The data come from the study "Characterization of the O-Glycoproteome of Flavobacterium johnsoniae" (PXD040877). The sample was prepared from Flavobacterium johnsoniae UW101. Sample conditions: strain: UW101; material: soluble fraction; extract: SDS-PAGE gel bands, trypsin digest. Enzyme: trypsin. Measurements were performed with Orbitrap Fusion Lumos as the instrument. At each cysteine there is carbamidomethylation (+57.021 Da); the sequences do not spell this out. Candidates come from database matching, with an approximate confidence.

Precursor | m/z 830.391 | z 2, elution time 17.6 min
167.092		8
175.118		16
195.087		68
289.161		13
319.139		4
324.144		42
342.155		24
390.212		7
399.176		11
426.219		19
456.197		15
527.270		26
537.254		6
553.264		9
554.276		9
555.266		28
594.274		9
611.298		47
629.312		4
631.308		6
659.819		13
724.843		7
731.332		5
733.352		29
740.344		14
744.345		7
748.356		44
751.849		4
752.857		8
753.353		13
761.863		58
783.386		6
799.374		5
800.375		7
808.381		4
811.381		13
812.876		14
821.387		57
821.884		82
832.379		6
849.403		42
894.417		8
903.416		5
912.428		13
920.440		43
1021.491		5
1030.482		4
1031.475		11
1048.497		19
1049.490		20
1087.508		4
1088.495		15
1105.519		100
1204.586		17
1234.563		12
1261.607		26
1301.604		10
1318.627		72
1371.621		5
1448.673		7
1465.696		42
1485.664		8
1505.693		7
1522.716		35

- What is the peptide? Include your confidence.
  HGFGGVGQATHGQHNR, 0.99

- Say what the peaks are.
  a2 = 167.092 | y1 = 175.118 | b2 = 195.087 | y2 = 289.161 | GFGG internal = 319.139 | b3-H2O = 324.144 | b3 = 342.155 | b4 = 399.176 | y3 = 426.219 | b5 = 456.197 | a6 = 527.270 | b6-H2O = 537.254 | y10^2 = 553.264 | y4 = 554.276 | b6 = 555.266 | b7-H2O = 594.274 | y5 = 611.298 | y12^2 = 631.308 | y13^2 = 659.819 | y14-NH3^2 = 724.843 | y6-NH3 = 731.332 | y14^2 = 733.352 | b8 = 740.344 | y6 = 748.356 | y15-H2O^2 = 752.857 | y15-NH3^2 = 753.353 | y15^2 = 761.863 | a9 = 783.386 | b9 = 811.381 | parent-H2O^2 = 821.387 | parent-NH3^2 = 821.884 | y7-NH3 = 832.379 | y7 = 849.403 | b10-H2O = 894.417 | y8-NH3 = 903.416 | b10 = 912.428 | y8 = 920.440 | a11 = 1021.491 | y9-H2O = 1030.482 | b11-H2O = 1031.475 | y9 = 1048.497 | b11 = 1049.490 | y10-H2O = 1087.508 | b12-H2O = 1088.495 | y10 = 1105.519 | y11 = 1204.586 | b13 = 1234.563 | y12 = 1261.607 | y13-NH3 = 1301.604 | y13 = 1318.627 | b14 = 1371.621 | y14-NH3 = 1448.673 | y14 = 1465.696 | b15 = 1485.664 | y15-NH3 = 1505.693 | y15 = 1522.716

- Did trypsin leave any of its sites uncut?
  No missed sites.

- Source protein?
  Large ribosomal subunit protein uL3 (rplC, A5FMY1), residues 124 to 139.

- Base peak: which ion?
  m/z 1105.519 is labelled y10, which refers to the last 10 residues (GQATHGQHNR), charge 1+.

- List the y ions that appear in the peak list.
  y1, y2, y3, y4, y5, y6, y7, y8, y9, y10, y11, y12, y13, y14 and y15.